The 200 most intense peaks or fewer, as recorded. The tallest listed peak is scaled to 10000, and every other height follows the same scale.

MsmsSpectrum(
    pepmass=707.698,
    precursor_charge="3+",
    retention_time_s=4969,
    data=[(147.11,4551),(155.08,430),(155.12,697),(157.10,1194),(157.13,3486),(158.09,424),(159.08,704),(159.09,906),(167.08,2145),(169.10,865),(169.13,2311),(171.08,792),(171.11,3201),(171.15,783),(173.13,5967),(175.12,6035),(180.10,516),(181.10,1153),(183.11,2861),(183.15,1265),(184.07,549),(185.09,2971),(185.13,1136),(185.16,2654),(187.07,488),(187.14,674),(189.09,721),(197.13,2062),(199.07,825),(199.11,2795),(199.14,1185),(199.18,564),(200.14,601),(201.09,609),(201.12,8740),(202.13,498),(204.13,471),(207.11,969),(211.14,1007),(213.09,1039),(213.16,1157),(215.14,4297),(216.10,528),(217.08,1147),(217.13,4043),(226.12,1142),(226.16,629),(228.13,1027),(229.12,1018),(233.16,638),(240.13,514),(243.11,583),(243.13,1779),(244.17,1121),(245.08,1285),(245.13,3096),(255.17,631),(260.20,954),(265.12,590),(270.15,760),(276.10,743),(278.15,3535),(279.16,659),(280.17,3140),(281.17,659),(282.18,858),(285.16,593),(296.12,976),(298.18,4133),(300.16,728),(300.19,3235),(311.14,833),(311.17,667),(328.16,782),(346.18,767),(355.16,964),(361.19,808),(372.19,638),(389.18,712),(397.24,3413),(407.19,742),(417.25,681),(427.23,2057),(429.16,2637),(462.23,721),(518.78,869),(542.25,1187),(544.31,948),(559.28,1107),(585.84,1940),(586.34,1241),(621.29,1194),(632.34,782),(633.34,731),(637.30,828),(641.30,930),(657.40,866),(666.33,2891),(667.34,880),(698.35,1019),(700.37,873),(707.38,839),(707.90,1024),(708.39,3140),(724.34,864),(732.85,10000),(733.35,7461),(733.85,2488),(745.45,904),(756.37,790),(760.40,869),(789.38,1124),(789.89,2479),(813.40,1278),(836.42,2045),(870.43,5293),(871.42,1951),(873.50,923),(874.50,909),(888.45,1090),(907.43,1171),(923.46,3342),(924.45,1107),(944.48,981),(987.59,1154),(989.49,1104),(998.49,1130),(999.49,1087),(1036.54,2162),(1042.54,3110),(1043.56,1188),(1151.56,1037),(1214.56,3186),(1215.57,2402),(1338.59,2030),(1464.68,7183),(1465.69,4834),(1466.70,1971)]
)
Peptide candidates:
1. FPTVVLPSEDLSSKVDEMK, confident, 99%
Mods: none | Chemical formula: C94H153N21O32S | Theoretical neutral mass: 2120.0711 Da | Matched intensity: 38% | Backbone bonds with an ion: 12 of 18 | Protein's organism: Phaeocystis antarctica
Peak assignments:
- 147.11: y1
- 217.13: a2
- 245.13: b2
- 278.15: y2
- 279.16: y2 13C
- 280.17: int(PTV-H2O)
- 281.17: int(PTV-H2O) 13C
- 282.18: int(TVV-H2O)
- 298.18: int(PTV)
- 300.19: int(TVV)
- 328.16: b3-H2O
- 346.18: b3
- 389.18: y3-H2O
- 397.24: int(PTVV)
- 407.19: y3
- 427.23: b4-H2O
- 429.16: int(PSED)
- 462.23: y8++
- 518.78: y9++
- 544.31: b5
- 621.29: y5
- 657.40: b6
- 724.34: y13-NH3++
- 732.85: y13++
- 733.35: y13++ 13C
- 733.85: y13++ 13C2
- 789.38: y14++
- 836.42: y7
- 888.45: y16++
- 923.46: y8
- 924.45: y8 13C
- 1036.54: y9
- 1151.56: y10
- 1464.68: y13
- 1465.69: y13 13C
- 1466.70: y13 13C2

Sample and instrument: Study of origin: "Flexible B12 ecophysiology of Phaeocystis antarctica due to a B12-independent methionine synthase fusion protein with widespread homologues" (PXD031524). Sample species: Phaeocystis antarctica. Digestion of the proteins employed trypsin. Tandem mass spectra were obtained on Q Exactive.